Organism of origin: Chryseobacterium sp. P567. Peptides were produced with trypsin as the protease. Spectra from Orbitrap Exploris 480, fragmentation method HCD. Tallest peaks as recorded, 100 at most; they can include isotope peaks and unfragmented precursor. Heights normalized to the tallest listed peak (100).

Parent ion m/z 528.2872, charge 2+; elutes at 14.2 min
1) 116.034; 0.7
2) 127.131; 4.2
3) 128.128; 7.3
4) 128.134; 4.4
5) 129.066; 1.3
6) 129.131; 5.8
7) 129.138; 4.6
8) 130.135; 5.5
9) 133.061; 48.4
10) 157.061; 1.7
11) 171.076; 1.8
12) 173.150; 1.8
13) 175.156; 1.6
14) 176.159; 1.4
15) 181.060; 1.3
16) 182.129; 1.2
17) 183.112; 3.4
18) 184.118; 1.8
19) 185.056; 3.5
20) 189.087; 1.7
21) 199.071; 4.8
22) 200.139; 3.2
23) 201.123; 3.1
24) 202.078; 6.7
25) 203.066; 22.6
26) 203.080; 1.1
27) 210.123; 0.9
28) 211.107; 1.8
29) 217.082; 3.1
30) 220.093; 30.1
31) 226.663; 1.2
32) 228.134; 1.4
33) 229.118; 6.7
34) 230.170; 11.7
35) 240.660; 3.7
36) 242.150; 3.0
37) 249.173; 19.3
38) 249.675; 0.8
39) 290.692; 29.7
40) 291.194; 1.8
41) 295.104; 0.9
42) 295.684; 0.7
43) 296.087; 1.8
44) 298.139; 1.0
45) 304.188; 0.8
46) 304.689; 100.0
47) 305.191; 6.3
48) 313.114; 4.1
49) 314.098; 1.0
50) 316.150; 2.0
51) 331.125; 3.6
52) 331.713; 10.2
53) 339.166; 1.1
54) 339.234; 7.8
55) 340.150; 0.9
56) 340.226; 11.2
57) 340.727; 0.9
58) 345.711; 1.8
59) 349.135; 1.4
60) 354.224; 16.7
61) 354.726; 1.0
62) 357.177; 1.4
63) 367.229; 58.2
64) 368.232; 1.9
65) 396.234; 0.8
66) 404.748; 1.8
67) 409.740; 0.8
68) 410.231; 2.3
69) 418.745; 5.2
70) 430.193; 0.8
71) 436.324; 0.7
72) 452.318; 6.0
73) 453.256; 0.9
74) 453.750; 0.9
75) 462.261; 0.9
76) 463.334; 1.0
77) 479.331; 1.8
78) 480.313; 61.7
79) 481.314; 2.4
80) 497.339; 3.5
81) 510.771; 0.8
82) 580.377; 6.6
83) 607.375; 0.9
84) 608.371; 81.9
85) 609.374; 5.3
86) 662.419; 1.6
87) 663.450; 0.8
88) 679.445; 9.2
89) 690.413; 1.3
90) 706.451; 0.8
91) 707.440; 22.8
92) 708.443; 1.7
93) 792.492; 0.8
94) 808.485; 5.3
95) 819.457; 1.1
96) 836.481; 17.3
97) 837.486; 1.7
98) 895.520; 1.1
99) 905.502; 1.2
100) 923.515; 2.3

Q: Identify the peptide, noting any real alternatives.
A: (+229.16)-HIQVESN
Posterior probability: 0.99

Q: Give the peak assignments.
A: b3 (608.371) | b2 (480.313) | b1 (367.229) | y1 (133.061) | y2 (220.093) | b4 (707.440) | y2-NH3 (203.066) | b5 (836.481) | b4^2 (354.224) | intact tag (230.170) | a4 (679.445) | a1 (339.234) | tag reporter (128.128) | internal-VE (229.118) | a3 (580.377) | a2 (452.318) | tag reporter (129.131) | tag reporter (130.135) | a5 (808.485) | b3+i (609.374) | b5^2 (418.745) | internal-ES-H2O (199.071) | tag reporter (129.138) | tag reporter (128.134) | tag reporter (127.131) | y3-H2O (331.125) | internal-QV-CO (200.139) | internal-ES (217.082) | internal-VE-CO (201.123) | internal-IQ (242.150) | b2+i (481.314) | b6 (923.515) | b5-NH3^2 (410.231) | internal-VES (316.150) | b1+i (368.232) | internal-VE-H2O (211.107) | b4-NH3^2 (345.711) | internal-ES-CO (189.087) | b4+i (708.443) | b5+i (837.486) | y3 (349.135) | internal-QV (228.134) | internal-QVE (357.177) | b4-NH3 (690.413) | b6-H2O (905.502) | internal-QVE-H2O (339.166) | b5-NH3 (819.457) | a6 (895.520) | internal-VES-H2O (298.139) | b4^2+i (354.726) | b6^2 (462.261) | b6-H2O^2 (453.256) | b6-NH3^2 (453.750) | b5-H2O^2 (409.740) | y4-H2O (430.193) | y1-NH3 (116.034)

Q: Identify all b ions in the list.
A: b1, b2, b3, b4, b5 and b6.